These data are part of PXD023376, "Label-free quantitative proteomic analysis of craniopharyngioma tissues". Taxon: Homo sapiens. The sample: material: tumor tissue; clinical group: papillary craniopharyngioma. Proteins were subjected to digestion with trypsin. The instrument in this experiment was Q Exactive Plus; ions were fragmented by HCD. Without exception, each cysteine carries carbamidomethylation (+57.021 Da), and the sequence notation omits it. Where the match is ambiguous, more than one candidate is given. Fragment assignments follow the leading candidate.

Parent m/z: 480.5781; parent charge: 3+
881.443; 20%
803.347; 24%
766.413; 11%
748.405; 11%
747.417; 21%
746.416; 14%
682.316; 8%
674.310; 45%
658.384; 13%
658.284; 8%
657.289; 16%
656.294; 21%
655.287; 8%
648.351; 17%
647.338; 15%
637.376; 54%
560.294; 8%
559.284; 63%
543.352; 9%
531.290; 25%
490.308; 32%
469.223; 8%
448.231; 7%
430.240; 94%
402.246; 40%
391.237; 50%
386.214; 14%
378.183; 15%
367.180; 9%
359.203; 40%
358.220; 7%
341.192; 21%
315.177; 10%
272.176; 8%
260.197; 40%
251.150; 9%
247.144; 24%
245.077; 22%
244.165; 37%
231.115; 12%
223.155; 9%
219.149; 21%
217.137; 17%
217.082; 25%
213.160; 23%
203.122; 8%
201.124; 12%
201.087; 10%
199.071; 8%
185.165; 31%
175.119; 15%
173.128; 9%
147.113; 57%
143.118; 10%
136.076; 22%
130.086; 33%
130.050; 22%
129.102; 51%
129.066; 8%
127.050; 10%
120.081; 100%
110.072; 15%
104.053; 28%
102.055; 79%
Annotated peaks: y1 (147.11); y2 (260.20); y3 (391.24); y4 (490.31); y5 (637.38); y6 (766.41); y7 (881.44); b3 (359.20); b4 (430.24); b5 (559.28); b6 (674.31); b7 (803.35); y1-18 (129.10); y1-17 (130.09); y6-18 (748.41); b3-18 (341.19); b6-18 (656.29); b6-17 (657.29); a4 (402.25); a5 (531.29); int(AE) (201.09); int(VM-28) (203.12); int(EN[Deamidated]-28) (217.08); int(FV-28) (219.15); int(VM) (231.12); int(EN[Deamidated]) (245.08); int(FV) (247.14); int(FVM) (378.18); immonium E (102.06); immonium M (104.05); immonium F (120.08)
Peptide: RTTAEN[Deamidated]EFVMLK
Estimated confidence: near certain
PTMs: deamidation on N6 | Calculated monoisotopic mass: 1438.7126 Da | Protein match: Keratin, type II cytoskeletal 5 (KRT5, P13647) | Position in protein: 265-276 | Order not fixed by the main ion series: R1-T3